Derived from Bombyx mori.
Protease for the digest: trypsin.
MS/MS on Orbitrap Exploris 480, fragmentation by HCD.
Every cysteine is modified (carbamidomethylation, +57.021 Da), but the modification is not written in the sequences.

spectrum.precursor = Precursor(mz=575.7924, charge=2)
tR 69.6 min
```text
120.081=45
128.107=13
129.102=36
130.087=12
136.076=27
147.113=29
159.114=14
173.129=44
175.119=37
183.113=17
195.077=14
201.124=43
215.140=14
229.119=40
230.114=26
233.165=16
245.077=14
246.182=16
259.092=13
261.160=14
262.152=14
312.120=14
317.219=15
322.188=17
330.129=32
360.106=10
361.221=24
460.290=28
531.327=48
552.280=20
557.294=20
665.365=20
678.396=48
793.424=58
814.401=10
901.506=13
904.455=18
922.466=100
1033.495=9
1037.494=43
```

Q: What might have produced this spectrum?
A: LDEN[Deamidated]FAVVSR
Chance of being right: 0.99

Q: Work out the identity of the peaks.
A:
175.119 → y1+
262.152 → y2+
361.221 → y3+
460.290 → y4+
531.327 → y5+
678.396 → y6+
793.424 → y7+
922.466 → y8+
1037.494 → y9+
229.119 → b2+
904.455 → y8-H2O+
201.124 → a2+
245.077 → int(DE)
360.106 → int(DEN[Deamidated])
120.081 → Imm-F

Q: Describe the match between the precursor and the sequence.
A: Theoretical m/z = 575.7906, thus error = +3.2 ppm.

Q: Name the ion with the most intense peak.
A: m/z 922.466 is assigned as y8+, that is, the last 8 residues (ENFAVVSR), charge 1+.